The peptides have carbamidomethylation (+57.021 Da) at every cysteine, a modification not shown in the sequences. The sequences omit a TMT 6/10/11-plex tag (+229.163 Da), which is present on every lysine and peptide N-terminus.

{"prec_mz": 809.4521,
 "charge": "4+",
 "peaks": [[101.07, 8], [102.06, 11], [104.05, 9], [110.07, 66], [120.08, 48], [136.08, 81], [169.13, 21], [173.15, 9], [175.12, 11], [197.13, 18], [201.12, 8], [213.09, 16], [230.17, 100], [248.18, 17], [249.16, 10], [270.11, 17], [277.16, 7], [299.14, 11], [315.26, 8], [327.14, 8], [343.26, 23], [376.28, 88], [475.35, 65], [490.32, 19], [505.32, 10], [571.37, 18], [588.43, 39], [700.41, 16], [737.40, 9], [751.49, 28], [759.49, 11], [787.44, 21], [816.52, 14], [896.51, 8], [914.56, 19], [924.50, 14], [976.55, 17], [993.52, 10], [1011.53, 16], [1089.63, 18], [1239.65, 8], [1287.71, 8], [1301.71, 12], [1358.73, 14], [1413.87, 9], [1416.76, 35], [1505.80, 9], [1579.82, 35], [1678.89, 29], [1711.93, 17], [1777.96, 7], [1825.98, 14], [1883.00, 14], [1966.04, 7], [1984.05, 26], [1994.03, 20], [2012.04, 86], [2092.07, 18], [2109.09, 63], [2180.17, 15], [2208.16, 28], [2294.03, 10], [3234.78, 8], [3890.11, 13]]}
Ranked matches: {"ILDESHSIDKDNGEPVIYYLVK": 0.99}
Elemental formula: C139[13C]12H239N30[15N]3O44
Calculated monoisotopic mass: 3233.7792 Da
Precursor error: +0.0 ppm
Intensity explained: 71%
Backbone bonds with an ion: 18 of 21
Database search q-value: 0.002
From protein: Chromodomain-helicase-DNA-binding protein 8 (CHD8, Q9HCK8)
Protein's organism: Homo sapiens
Residues whose order the peaks leave open: L2-D3, I8-D9, K10-D11
Fragment matches:
- 102.06: immonium E
- 110.07: immonium H
- 136.08: immonium Y
- 169.13: internal-PV-CO
- 197.13: internal-PV
- 201.12: internal-SI
- 230.17: cleaved tag
- 249.16: internal-IY-CO
- 277.16: internal-IY
- 299.14: internal-YY-CO
- 315.26: a1+
- 327.14: internal-YY
- 343.26: b1+
- 376.28: y1+
- 475.35: y2+
- 571.37: b3+
- 588.43: y3+
- 700.41: b4+
- 751.49: y4+
- 787.44: b5+
- 896.51: a6+
- 914.56: y5+
- 924.50: b6+
- 993.52: b7-H2O+
- 1011.53: b7+
- 1239.65: b9+
- 1711.93: b11+
- 1825.98: b12+
- 1883.00: b13+
- 1984.05: a14+
- 1994.03: b14-H2O+
- 2012.04: b14+
- 2092.07: b15-NH3+
- 2109.09: b15+
- 2180.17: a16+
- 2208.16: b16+
- 3234.78: prec+

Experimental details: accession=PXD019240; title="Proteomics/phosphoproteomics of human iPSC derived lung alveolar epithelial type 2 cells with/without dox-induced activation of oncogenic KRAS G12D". Sample: Homo sapiens. Experimental condition: strain: iPSC line with NKX2-1 GFP and SFTPC tdTomato reporters; material: iPSC-derived alveolar epithelial type 2 cells; genotype: doxycycline-inducible KRAS G12D in AAVS1; extract: whole proteome; tmt mix: doxycycline vs vehicle. Proteins were cut into peptides with trypsin. Instrument used: Q Exactive HF-X. Fragments with a clear isotope pattern were recalculated as singly charged ions.